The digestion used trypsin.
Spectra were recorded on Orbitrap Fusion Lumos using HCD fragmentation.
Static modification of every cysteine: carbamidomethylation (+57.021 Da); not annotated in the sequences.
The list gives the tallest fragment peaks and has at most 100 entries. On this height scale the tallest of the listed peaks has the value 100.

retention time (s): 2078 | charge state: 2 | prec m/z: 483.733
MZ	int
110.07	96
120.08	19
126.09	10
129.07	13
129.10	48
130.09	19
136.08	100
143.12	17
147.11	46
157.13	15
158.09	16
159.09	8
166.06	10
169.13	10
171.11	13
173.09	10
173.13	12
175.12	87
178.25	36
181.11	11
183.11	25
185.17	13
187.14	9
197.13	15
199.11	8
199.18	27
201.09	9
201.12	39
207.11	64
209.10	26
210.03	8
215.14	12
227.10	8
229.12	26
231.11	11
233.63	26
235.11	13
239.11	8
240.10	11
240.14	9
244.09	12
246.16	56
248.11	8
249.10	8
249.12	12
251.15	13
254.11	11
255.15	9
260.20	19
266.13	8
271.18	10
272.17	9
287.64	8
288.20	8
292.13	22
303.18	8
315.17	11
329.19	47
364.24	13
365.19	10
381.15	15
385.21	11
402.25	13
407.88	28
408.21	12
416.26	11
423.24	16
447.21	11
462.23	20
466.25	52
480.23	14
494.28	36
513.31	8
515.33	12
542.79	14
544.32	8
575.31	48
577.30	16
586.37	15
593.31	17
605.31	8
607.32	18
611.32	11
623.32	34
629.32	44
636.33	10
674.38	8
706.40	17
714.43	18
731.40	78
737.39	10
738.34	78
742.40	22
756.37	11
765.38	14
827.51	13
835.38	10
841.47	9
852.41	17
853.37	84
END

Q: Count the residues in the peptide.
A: The peptide has 8 residues.

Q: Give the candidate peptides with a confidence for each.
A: LDDEAFTR, 90%

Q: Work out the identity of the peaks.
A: y1+ 175.12 | y7+ 853.37 | y6+ 738.34 | a2+ 201.12 | y4+ 494.28 | y5+ 623.32 | b2+ 229.12 | Imm-F 120.08 | y3+ 423.24 | y1-NH3+ 158.09 | y5-H2O+ 605.31
Probably co-isolated: QQEPHLQALVQR, 3+, precursor 482.93. Ions: y2+ 303.18 | y3+ 402.25 | y4+ 515.33 | y5+ 586.37 | y6+ 714.43 | y7+ 827.51